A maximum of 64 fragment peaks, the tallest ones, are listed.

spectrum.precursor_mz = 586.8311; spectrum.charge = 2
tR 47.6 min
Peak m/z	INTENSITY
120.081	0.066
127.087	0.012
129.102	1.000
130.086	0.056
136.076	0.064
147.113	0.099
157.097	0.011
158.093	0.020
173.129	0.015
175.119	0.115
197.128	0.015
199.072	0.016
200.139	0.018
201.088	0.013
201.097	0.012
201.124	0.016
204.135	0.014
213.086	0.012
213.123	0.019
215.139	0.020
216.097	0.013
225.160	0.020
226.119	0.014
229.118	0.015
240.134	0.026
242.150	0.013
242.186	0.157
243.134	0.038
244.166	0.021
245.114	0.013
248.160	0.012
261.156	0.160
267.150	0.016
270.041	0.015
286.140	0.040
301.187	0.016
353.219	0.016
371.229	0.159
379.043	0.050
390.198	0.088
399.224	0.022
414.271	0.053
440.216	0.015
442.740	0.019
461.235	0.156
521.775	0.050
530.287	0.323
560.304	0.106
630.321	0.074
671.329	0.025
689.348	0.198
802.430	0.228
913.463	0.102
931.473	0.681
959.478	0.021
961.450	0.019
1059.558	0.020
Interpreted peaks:
ion	m/z
y1-18	129.102
y9	931.473
y10(2+)	530.287
y8	802.430
y7	689.348
y3	261.156
b3	371.229
b2	242.186
y5	461.235
y6	560.304
y9-18	913.463
y1	147.113
y4	390.198
y1-17	130.086
y10-17(2+)	521.775
internal EL	243.134
internal EL-28	215.139
b2-17	225.160
b3-18	353.219
internal EV-28	201.124
internal EV	229.118
y2	204.135
internal AE	201.088
Peptide call: LKELEVAEGGK - 99%
PTMs: none
Mass error: +2.4 ppm
Intensity explained: 80%
Observed mass: 1171.648 Da
Order not shown by the fragments: none

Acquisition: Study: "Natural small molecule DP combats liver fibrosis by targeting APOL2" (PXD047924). The origin of the sample is Homo sapiens. Recorded for this sample: strain: LX-2; material: hepatic stellate cell lysate (in vitro labeling); comparison: 10 µM DP-PT probe versus no-probe control. Proteins were cut into peptides with trypsin. Instrument and fragmentation method: Q Exactive, HCD.